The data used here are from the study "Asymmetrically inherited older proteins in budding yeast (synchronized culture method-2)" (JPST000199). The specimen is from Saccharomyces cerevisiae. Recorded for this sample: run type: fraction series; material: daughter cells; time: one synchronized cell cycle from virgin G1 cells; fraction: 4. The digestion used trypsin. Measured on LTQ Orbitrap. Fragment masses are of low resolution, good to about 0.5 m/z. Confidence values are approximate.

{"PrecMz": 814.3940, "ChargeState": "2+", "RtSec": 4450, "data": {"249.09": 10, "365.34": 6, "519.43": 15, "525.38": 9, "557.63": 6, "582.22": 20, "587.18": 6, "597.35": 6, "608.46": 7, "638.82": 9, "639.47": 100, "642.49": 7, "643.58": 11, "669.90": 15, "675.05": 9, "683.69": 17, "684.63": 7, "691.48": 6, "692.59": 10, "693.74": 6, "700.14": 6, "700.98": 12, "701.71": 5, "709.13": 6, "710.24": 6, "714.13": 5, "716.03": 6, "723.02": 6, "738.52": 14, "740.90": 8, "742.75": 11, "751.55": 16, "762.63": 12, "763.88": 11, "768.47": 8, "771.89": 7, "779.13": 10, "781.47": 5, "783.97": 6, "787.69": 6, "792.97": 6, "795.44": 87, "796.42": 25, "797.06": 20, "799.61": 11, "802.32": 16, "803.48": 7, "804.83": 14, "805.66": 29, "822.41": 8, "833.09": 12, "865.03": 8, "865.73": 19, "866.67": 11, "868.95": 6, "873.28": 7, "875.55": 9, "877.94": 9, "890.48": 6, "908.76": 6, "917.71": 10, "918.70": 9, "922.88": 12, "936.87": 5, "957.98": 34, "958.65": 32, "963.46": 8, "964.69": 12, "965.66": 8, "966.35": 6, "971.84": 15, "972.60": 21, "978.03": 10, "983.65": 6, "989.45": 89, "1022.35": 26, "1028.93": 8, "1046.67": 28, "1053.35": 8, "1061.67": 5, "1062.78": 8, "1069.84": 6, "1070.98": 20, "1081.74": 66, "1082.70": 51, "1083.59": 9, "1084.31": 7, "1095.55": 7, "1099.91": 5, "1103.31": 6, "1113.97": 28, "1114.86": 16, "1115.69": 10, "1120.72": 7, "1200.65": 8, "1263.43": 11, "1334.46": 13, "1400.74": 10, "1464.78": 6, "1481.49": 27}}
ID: NIAEEIYGVGGC[Carbamidomethyl]AFK
Conf.: almost certain
Mods: carbamidomethylation on C12 | Calculated monoisotopic mass: 1626.7712 Da | Mass error: +1.4 ppm | Explained intensity: 37% | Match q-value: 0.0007 | Species: Saccharomyces cerevisiae | Observed mass: 1626.773 Da | Stretches of unproven order: N1-I2, A3-E4, E5-I6
Fragment matches:
365.34	y3
525.38	y4
582.22	y5
639.47	y6
700.98	y13^2
738.52	y7
795.44	y8
796.42	y8 iso1
805.66	parent-H2O^2
873.28	b8-NH3
890.48	b8
958.65	y9
989.45	b9
1046.67	b10
1103.31	b11
1200.65	y11
1263.43	b12
1334.46	b13
1400.74	y13
1481.49	b14